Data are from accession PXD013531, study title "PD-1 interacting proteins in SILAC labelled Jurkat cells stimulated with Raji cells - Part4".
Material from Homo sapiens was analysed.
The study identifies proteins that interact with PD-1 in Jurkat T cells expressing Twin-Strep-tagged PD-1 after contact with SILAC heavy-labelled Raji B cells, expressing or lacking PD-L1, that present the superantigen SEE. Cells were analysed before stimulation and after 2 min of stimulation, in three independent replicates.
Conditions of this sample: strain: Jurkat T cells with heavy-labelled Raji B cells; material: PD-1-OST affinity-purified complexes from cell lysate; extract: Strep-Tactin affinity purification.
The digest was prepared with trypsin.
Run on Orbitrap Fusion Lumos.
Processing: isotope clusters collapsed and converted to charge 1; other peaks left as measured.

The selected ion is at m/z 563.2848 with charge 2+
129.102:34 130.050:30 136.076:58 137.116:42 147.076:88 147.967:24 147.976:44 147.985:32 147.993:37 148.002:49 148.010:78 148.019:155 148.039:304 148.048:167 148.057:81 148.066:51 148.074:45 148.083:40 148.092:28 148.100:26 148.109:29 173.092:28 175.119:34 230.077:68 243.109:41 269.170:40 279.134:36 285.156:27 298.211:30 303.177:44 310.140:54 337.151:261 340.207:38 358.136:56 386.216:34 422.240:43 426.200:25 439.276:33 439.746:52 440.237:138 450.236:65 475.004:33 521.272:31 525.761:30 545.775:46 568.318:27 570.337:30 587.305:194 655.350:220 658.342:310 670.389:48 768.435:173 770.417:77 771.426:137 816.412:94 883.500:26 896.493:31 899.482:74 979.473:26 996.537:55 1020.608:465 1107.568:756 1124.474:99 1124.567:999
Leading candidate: DNQLSEVANK[Label:13C(6)15N(2)], probability 0.90
Chemical formula: C39[13C]6H76N12[15N]2O19 | Theoretical neutral mass: 1124.5553 Da | Cleavages seen: 7 of 9 | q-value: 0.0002 | Source protein: Nucleolar and coiled-body phosphoprotein 1 (NOLC1, Q14978) | Position in protein: 24-33 | Organism: Homo sapiens | Measured neutral mass: 1124.555 Da | Stretches of unproven order: D1-N2, N9-K10
Explained peaks: y1-18 = 137.116, b2 = 230.077, y2 = 269.170, y3 = 340.207, b3 = 358.136, y4 = 439.276, y8-18^2+ = 439.746, y8-17^2+ = 440.237, y5 = 568.318, y6 = 655.350, y7 = 768.435, y8 = 896.493